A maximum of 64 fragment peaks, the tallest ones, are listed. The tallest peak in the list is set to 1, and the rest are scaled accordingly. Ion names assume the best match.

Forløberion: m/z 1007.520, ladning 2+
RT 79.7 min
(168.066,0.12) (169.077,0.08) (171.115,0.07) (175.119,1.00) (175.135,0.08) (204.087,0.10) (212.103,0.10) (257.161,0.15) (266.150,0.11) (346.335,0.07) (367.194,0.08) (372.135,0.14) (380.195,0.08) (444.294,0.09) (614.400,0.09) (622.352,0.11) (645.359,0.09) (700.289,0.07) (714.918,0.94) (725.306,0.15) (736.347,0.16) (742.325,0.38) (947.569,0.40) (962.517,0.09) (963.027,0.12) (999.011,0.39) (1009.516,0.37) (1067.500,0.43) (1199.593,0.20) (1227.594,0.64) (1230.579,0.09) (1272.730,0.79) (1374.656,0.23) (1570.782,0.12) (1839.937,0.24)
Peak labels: y1 +R (175.119), y4 +AVV (444.294), y6 +AV (614.400), y9 +GYL (947.569), y12 +PVE (1272.730), y13++ +R (714.918), b2 +PN (212.103), b3 +C[Carbamidomethyl] (372.135), b6 +VDR (742.325), b9 +PVE (1067.500), b13++ (736.347), b14 +V (1570.782), b17 +AVV (1839.937), y2-NH3 (257.161), b6-NH3 (725.306), precursor-NH3++ (999.011), AV internal (171.115)
Candidates:
- PNC[Carbamidomethyl]VDRPVEGYLAVAVVR (confidence 90%)
Explained intensity: 67% | Cleavages seen: 9 of 17 | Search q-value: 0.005 | Peptide ends: one end was not made by the enzyme | Residues the ladder does not order: P1-N2, V4-D5, P7-E9, G10-L12, A15-V17

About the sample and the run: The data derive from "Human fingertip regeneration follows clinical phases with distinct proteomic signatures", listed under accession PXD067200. The biological source of the sample is Homo sapiens. The sample: material: wound fluid; clinical group: fingertip amputation wound; treatment: silicone finger cap. The peptides come from proteins digested with trypsin. The instrument used was Q Exactive HF.